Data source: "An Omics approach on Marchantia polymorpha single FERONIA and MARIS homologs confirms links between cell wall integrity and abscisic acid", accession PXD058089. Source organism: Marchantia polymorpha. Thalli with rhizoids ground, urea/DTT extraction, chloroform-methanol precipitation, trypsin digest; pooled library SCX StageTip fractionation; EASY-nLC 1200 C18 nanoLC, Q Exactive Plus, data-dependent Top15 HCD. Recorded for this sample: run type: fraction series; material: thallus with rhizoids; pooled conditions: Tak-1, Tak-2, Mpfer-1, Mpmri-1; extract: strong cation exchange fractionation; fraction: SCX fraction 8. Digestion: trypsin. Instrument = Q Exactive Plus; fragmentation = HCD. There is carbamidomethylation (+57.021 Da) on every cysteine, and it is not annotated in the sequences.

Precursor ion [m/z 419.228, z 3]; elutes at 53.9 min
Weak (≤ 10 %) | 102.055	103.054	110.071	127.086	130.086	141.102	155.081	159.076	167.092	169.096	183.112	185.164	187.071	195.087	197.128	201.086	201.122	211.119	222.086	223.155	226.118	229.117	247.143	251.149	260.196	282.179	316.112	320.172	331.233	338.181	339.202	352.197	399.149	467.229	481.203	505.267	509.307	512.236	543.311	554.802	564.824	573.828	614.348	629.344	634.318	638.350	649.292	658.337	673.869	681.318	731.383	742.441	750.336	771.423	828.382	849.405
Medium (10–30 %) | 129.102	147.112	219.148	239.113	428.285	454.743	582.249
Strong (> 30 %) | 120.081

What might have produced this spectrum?
FVTHIDDPAIK 99%

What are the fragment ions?
110.071 → imm. H
120.081 → imm. F
129.102 → y(1)-H2O
130.086 → y(1)-NH3
141.102 → internal-PA-CO
147.112 → y(1)
169.096 → internal-PA
183.112 → internal-VT-H2O
201.122 → internal-VT
211.119 → internal-TH-CO
219.148 → a(2)
223.155 → internal-HI-CO
229.117 → internal-ID
239.113 → internal-TH
247.143 → b(2)
251.149 → internal-HI
260.196 → y(2)
282.179 → internal-PAI
320.172 → internal-VTH-H2O
331.233 → y(3)
338.181 → internal-VTH
352.197 → internal-THI
399.149 → internal-DDPA
428.285 → y(4)
454.743 → y(8)²⁺
481.203 → internal-HIDD
505.267 → y(9)²⁺
543.311 → y(5)
554.802 → y(10)²⁺
658.337 → y(6)
771.423 → y(7)
828.382 → b(7)

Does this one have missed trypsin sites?
Count: 0.

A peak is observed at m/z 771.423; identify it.
The annotation at m/z 771.423 is y(7), which stands for the last 7 residues (IDDPAIK), charge 1+.

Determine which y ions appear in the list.
y1, y2, y3, y4, y5, y6, y7, y8, y9 and y10.